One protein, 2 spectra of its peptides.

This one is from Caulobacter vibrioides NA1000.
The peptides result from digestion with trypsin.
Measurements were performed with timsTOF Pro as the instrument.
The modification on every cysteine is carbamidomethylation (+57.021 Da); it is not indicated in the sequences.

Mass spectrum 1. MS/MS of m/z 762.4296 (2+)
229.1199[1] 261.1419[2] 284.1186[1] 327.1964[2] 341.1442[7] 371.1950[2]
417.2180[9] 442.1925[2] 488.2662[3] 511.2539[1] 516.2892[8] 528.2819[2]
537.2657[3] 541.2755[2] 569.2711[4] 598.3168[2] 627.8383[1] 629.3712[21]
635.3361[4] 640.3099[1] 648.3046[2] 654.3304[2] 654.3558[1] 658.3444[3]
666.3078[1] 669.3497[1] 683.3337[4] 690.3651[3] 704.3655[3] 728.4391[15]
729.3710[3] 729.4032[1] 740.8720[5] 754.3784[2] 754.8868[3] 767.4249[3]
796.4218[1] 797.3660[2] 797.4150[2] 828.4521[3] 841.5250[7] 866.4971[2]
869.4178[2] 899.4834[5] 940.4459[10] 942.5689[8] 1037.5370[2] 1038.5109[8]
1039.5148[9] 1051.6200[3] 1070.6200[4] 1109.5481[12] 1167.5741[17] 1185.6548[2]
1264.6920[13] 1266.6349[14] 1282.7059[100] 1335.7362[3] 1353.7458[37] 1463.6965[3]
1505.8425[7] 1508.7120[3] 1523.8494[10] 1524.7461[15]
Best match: GLAPDQTLVLVNGAR
Match probability: 99%
Assignments:
417.2180 → y4
516.2892 → y5
629.3712 → y6
728.4391 → y7
841.5250 → y8
942.5689 → y9
1070.6200 → y10
1185.6548 → y11
1282.7059 → y12
1353.7458 → y13
683.3337 → b7
796.4218 → b8
1264.6920 → y12-H2O
1335.7362 → y13-H2O
666.3078 → b7-NH3
1523.8494 → p
341.1442 → PDQ internal
442.1925 → PDQT internal

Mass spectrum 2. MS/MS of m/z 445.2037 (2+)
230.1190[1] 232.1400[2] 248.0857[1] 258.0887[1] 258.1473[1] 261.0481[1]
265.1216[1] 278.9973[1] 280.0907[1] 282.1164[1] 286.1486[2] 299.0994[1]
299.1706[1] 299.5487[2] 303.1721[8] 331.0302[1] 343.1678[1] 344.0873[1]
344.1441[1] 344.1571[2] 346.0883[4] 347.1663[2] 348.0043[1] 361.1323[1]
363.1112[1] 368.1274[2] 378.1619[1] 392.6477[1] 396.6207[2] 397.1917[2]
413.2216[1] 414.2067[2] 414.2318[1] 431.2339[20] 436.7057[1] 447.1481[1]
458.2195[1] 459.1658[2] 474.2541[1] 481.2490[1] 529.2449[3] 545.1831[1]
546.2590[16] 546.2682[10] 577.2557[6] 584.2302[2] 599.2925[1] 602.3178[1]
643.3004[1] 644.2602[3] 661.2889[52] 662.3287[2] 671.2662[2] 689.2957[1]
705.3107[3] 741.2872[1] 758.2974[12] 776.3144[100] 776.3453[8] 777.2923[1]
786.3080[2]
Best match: IDDDQAGR
Match probability: 99%
Assignments:
232.1400 → y2
303.1721 → y3
431.2339 → y4
546.2590 → y5
661.2889 → y6
776.3144 → y7
344.1441 → b3
459.1658 → b4
286.1486 → y3-NH3
413.2216 → y4-H2O
414.2067 → y4-NH3
265.1216 → y5-NH3++
644.2602 → y6-NH3
758.2974 → y7-H2O
346.0883 → DDD internal

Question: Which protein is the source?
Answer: TonB-dependent outer membrane receptor (CCNA_01738, A0A0H3C848).

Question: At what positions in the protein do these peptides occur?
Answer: GLAPDQTLVLVNGAR (103-117), IDDDQAGR (646-653).

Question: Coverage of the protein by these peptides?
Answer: A total of 23 of 809 residues (3%).